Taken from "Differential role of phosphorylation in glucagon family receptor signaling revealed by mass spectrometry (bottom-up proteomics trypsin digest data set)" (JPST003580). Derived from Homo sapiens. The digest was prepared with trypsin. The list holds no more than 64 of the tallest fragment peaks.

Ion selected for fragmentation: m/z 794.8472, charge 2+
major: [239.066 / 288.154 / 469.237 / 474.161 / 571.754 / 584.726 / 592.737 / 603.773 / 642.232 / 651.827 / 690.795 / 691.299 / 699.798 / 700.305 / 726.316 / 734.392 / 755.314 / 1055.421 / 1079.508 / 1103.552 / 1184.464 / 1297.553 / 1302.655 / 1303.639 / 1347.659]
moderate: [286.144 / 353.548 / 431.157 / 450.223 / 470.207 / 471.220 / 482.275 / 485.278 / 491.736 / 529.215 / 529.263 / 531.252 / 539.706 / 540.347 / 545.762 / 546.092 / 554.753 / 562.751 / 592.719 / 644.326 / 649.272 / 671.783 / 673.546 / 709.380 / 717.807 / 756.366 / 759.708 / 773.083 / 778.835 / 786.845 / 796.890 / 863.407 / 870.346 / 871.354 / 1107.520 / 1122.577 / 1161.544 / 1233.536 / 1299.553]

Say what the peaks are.
592.74 is b11(2+), 642.23 is b6, 644.33 is y6-18, 649.27 is b12(2+), 690.80 is b13-18(2+), 691.30 is b13-17(2+), 699.80 is b13(2+), 700.31 is b13(2+)+i, 726.32 is b14-18(2+), 755.31 is b7, 870.35 is b8, 1055.42 is b10, 1184.46 is b11, 1297.55 is b12

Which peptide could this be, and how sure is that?
HM(ox)DGGQIDGQEITAT
Probability: 0.98

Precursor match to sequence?
The calculated m/z is 794.8490, so the error is -2.3 ppm.